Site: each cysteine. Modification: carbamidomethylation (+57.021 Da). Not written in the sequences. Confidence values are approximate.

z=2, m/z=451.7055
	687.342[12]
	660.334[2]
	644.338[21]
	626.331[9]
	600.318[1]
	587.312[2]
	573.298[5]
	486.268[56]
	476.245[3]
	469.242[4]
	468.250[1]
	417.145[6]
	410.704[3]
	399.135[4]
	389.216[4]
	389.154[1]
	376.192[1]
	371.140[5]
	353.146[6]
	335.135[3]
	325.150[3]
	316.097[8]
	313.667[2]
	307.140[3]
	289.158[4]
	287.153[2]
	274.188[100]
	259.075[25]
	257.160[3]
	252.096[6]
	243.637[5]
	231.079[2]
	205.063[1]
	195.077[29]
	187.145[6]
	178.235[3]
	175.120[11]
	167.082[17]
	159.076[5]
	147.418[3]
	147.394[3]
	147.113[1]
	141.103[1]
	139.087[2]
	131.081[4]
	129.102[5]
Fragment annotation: 131.081: int. GT-CO | 159.076: int. GT | 175.120: y1 | 195.077: b2-CH4SO | 205.063: int. M(ox)G | 231.079: a2 | 243.637: y4++ | 252.096: b3-CH4SO | 257.160: y2-NH3 | 259.075: b2 | 274.188: y2 | 313.667: y6-H2O++ | 316.097: b3 | 353.146: b4-CH4SO | 389.216: y3 | 399.135: b4-H2O | 417.145: b4 | 469.242: y4-NH3 | 486.268: y4 | 587.312: y5 | 626.331: y6-H2O | 644.338: y6
Interpretation: (pyro)-QM(ox)GTPDVR
Conf.: 99%
Elemental formula: C36H59N11O14S | Calculated mass: 901.3964 Da | Mass error: +0.1 ppm | Bond coverage: 6 of 7 | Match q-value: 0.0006 | Measured neutral mass: 901.396 Da

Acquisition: The study's record names Spodoptera frugiperda and Trichoplusia ni. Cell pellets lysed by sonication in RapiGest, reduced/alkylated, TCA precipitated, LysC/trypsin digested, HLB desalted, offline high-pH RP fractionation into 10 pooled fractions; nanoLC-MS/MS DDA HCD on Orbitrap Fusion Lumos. Conditions of this sample: strain: High Five; material: cells; extract: tryptic peptides, high pH reversed-phase prefractionated; method: MaxQuant Andromeda peak list, HCD FTMS. The peptides come from proteins digested with trypsin. Processing: isotope clusters collapsed and converted to charge 1; other peaks left as measured.